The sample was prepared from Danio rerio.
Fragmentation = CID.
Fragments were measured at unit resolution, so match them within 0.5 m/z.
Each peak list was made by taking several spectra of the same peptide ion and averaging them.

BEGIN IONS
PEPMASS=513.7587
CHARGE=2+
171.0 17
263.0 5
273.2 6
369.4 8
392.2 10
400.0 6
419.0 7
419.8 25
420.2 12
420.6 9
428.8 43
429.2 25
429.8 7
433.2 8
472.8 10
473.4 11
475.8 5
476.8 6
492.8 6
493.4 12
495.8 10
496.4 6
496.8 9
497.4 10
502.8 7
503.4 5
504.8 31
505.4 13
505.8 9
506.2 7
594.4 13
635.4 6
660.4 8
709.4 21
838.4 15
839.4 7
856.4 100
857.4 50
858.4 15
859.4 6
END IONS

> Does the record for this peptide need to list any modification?
The answer is no.

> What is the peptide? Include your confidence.
AVFDTTSASK
Match probability: 99%

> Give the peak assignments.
{"171.0": "b2", "392.2": "y4", "419.8": "y8-H2O++", "428.8": "y8++", "433.2": "b4", "493.4": "y5", "504.8": "prec-H2O++", "594.4": "y6", "635.4": "b6", "709.4": "y7", "838.4": "y8-H2O", "856.4": "y8", "857.4": "y8 13C"}

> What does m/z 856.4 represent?
m/z 856.4 is assigned as y8, that is, the last 8 residues (FDTTSASK), charge 1+.

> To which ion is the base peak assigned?
What appears at m/z 856.4 is y8, namely the last 8 residues (FDTTSASK), charge 1+.

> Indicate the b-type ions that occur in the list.
b2, b4 and b6.

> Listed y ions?
y4, y5, y6, y7 and y8.